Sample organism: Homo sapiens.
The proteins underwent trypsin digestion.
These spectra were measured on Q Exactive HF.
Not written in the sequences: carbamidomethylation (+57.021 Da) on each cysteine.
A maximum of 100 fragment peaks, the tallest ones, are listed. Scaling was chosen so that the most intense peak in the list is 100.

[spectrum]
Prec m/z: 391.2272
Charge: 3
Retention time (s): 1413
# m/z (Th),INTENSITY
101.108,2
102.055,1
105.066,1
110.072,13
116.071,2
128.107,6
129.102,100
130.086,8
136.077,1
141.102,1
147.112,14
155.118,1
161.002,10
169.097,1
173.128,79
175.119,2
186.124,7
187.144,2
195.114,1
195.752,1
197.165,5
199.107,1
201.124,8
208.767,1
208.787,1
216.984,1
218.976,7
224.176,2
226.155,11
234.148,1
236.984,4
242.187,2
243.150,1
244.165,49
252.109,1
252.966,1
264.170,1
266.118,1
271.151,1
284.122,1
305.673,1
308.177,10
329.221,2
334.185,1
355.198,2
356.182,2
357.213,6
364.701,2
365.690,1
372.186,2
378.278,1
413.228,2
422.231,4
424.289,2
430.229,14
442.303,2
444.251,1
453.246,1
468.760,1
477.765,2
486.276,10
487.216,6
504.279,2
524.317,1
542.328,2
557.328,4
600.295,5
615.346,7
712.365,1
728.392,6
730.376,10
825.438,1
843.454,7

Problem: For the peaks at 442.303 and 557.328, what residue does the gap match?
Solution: Here the gap is 115.025, a match for aspartate (D) with its residue mass of 115.027.

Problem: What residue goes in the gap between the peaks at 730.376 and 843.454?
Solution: The observed gap, 113.078, agrees with the residue mass of leucine or isoleucine (L/I), 113.084.

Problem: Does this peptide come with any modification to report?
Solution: Modifications to report: none.

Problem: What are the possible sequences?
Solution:
#1 SIKLDGKGEPK (almost certain, 99%)

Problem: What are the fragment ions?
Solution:
101.108,imm(K)
102.055,imm(E)
129.102,y(1)-18
130.086,y(1)-17
147.112,y(1)
173.128,a(2)
186.124,internal GK
201.124,b(2)
226.155,y(2)-18
242.187,internal IK
244.165,y(2)
271.151,y(5)-17^2
284.122,internal GEP
308.177,y(6)^2
329.221,b(3)
355.198,y(3)-18
356.182,y(3)-17
357.213,internal KLD
365.690,y(7)^2
372.186,internal GKGE
413.228,y(8)-18^2
422.231,y(8)^2
424.289,b(4)-18
430.229,y(4)
442.303,b(4)
477.765,y(9)-17^2
486.276,y(9)^2
504.279,b(10)-18^2
557.328,b(5)
615.346,y(6)
712.365,y(7)-18
730.376,y(7)
825.438,y(8)-18
843.454,y(8)